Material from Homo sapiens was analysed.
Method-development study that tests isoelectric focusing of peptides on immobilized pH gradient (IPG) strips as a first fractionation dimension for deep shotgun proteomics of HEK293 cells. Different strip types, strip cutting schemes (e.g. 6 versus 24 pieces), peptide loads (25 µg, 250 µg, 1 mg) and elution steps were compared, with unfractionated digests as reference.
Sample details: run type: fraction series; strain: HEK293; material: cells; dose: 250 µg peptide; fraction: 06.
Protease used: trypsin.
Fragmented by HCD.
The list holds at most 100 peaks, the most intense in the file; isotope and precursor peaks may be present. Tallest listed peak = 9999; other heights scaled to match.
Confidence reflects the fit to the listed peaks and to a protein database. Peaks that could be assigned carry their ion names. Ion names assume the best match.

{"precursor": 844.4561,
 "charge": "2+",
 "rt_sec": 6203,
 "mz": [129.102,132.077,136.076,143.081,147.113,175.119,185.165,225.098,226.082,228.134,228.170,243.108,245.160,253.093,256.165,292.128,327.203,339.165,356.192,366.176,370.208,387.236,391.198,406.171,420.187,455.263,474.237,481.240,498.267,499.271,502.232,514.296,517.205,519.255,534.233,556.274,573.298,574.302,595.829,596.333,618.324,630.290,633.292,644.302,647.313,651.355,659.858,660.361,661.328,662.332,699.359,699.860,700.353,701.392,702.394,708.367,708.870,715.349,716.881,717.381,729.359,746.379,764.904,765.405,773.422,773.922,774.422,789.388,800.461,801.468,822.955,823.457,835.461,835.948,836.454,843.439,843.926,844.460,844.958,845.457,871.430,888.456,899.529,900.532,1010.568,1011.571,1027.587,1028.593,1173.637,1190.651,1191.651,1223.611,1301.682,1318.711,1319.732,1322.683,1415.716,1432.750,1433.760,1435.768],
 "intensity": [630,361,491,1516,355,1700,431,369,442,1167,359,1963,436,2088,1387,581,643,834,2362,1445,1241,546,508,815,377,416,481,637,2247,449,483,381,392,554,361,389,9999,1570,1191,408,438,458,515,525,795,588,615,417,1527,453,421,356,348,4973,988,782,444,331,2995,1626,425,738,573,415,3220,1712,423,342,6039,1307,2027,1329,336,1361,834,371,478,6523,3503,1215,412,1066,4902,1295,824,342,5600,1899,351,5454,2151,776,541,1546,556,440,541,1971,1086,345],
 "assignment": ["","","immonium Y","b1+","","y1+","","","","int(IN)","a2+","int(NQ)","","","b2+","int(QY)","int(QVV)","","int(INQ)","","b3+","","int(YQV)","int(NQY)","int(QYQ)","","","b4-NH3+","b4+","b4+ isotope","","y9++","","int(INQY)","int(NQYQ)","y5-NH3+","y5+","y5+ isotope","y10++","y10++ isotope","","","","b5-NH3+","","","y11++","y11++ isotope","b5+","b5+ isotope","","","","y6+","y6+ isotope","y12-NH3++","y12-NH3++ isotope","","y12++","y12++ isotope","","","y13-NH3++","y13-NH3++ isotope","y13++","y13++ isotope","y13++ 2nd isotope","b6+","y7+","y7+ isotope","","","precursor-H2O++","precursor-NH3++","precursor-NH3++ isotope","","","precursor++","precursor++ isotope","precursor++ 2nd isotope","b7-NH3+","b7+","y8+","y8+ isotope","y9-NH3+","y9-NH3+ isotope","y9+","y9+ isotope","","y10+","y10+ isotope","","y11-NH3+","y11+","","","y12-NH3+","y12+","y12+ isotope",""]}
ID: (+43.01)-VINQYQVVKPTAER
Chance of being right: 99%
Close rivals: nothing close
Molecular formula: C74H122N22O23
Calculated monoisotopic mass: 1686.9053 Da
Intensity explained: 83%
Protein match: Ubiquitin carboxyl-terminal hydrolase 10 (USP10, Q14694)
Location: 772-785
Taxon: Homo sapiens
Neutral mass: 1686.898 Da